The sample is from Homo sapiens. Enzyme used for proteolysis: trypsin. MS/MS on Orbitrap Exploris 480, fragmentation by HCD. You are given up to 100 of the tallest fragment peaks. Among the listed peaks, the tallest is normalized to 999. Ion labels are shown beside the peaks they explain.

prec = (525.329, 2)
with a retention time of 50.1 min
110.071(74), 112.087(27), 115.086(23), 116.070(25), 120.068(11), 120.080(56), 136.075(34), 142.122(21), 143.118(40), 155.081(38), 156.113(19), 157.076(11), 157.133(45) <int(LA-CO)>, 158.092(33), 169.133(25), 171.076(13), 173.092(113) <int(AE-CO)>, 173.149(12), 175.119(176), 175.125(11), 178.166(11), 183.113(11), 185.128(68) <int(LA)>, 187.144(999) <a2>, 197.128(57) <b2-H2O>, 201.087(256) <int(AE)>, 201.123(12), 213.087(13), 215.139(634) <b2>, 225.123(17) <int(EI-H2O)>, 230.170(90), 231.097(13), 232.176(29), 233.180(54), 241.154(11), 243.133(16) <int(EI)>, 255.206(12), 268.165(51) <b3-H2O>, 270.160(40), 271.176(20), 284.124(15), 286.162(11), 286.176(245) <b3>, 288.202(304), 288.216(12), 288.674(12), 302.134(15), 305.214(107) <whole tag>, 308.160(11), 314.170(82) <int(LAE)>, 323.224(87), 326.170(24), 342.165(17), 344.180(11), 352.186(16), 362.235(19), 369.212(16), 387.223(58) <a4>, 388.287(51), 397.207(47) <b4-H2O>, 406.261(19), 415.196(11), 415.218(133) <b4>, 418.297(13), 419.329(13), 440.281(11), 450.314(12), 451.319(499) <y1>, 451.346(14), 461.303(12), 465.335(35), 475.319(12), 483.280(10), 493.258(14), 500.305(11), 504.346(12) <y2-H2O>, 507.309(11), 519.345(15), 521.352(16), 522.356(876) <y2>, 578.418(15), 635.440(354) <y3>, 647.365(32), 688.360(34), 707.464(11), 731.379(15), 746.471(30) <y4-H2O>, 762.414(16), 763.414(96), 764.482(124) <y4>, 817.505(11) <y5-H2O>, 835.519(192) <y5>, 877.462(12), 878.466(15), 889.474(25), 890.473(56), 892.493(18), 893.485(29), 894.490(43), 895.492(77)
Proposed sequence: TLAEIAK[TMTpro]
Confidence: 98%
Explained intensity: 69% | Bond coverage: 5 of 6 | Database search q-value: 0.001